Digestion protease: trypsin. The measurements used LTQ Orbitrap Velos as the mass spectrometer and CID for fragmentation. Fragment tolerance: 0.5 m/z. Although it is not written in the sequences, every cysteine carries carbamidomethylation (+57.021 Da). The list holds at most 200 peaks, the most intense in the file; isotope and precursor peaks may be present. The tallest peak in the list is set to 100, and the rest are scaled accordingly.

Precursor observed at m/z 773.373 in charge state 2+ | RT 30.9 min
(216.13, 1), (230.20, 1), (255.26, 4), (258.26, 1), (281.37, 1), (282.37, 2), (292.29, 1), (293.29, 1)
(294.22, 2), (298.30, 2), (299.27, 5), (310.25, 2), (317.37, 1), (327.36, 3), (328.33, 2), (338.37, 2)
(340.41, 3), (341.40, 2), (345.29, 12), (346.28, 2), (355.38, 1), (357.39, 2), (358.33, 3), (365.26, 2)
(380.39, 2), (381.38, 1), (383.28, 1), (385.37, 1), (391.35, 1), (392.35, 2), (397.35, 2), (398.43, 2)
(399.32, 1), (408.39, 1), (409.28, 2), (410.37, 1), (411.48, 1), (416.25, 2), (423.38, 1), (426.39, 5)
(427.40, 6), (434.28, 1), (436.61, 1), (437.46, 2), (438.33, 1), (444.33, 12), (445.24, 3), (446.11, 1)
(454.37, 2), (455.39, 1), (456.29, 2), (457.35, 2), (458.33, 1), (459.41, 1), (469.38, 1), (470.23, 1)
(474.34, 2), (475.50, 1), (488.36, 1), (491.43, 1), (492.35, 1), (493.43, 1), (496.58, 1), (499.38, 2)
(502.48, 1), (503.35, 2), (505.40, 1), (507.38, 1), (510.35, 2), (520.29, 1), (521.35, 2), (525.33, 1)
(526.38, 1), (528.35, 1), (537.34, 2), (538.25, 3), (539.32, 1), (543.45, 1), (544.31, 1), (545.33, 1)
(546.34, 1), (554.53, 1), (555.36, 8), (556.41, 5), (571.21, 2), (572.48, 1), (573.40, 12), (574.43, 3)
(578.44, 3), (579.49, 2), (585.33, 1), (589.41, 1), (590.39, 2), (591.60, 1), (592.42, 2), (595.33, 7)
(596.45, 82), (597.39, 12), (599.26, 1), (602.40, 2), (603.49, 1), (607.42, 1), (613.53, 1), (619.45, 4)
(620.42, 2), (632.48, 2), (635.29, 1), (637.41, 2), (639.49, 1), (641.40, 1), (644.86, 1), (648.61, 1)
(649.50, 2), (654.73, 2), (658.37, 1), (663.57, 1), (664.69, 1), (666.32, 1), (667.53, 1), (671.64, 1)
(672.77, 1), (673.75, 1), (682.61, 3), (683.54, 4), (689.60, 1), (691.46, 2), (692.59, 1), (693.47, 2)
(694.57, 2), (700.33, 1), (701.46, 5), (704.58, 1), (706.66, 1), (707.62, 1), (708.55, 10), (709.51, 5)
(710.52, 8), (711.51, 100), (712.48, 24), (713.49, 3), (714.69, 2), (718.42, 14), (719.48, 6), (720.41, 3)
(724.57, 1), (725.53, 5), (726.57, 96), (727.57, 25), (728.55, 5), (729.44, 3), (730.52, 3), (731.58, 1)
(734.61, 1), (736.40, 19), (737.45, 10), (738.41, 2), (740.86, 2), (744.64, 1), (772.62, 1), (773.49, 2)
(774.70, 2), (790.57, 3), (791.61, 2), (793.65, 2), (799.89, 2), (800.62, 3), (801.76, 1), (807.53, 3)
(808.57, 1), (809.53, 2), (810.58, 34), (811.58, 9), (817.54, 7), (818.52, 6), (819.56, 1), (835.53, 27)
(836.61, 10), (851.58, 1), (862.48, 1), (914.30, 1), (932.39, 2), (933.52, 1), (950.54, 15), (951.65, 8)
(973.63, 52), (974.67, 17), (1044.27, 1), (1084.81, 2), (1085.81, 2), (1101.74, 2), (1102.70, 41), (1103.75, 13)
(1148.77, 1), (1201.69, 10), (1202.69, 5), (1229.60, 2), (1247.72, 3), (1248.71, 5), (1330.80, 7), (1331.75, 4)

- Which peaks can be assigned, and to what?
  y2+ = 299.27; b3-H2O+ = 327.36; b3+ = 345.29; y3+ = 398.43; a4+ = 416.25; b4-H2O+ = 426.39; b4-NH3+ = 427.40; b4+ = 444.33; b4+ 13C = 445.24; b5-H2O+ = 555.36; b5+ = 573.40; b5+ 13C = 574.43; y5-H2O+ = 578.44; y5+ = 596.45; y5+ 13C = 597.39; y6+ = 711.51; y6+ 13C = 712.48; b6-H2O+ = 718.42; b6+ = 736.40; b6+ 13C = 737.45; a7+ = 807.53; y7+ = 810.58; y7+ 13C = 811.58; b7-H2O+ = 817.54; b7+ = 835.53; b7+ 13C = 836.61; b8+ = 950.54; b8+ 13C = 951.65; y8+ = 973.63; y8+ 13C = 974.67; y9+ = 1102.70; y9+ 13C = 1103.75; y10+ = 1201.69; y10+ 13C = 1202.69; b11+ = 1247.72; y11+ = 1330.80; y11+ 13C = 1331.75

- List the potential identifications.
  SQEVEYVDPTVNR(+10)
Estimated probability: 0.99

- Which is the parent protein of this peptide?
  26S proteasome regulatory subunit RPN7 (RPN7, Q06103), residues 8 to 20.